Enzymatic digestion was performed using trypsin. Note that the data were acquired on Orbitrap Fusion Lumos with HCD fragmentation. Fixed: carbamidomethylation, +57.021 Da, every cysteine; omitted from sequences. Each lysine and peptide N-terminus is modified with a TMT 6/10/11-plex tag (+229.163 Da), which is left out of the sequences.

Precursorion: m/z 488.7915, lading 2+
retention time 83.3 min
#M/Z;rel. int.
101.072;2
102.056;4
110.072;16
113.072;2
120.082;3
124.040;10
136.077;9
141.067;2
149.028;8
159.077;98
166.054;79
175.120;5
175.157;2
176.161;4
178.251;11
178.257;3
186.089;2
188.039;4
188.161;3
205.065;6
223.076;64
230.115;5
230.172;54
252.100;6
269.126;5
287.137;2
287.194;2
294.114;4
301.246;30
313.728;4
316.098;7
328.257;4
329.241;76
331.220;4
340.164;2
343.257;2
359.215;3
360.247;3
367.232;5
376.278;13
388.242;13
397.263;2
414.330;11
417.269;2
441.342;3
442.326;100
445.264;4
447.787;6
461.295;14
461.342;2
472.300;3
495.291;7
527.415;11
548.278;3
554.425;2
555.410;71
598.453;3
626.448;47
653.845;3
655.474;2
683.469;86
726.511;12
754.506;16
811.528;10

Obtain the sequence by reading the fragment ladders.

The precursor m/z of 488.7915 at charge 2+ translates to a neutral mass of 975.568 Da.

For the y series, read from the C-terminus and start from water plus a proton (19.018):
y1 166.054: +147.036 = M(+15.99)
y2 223.076: +57.022 = G
y3 294.114: +71.038 = A
Mass difference, last y ion to MH+: 682.46 = a gap, not read here

b ions read from the N-terminal end; the starting point is a proton (1.007):
b1 329.241: +328.234 = V with the terminal +229.16
b2 442.326: +113.085 = L/I
b3 555.410: +113.084 = L/I
b4 626.448: +71.038 = A
b5 683.469: +57.021 = G
b6 754.506: +71.037 = A
b7 811.528: +57.022 = G
The last b ion falls 147.04 short of MH+ minus water, which corresponds to M(+15.99)

Matched to VIIAGAGM(+15.99), 975.563 Da calc. Telling L from I takes more than these masses.

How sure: 0.99
Matched peaks: {"y1-CH4SO": 102.056, "y2-CH4SO": 159.077, "y1": 166.054, "internal GAG": 186.089, "y2-H2O": 205.065, "y2": 223.076, "y3-CH4SO": 230.115, "cleaved tag": 230.172, "y4-CH4SO": 287.137, "y3": 294.114, "a1": 301.246, "b1": 329.241, "a2": 414.330, "b2": 442.326, "a3": 527.415, "b3": 555.410, "a4": 598.453, "b4": 626.448, "a5": 655.474, "b5": 683.469, "a6": 726.511, "b6": 754.506, "b7": 811.528}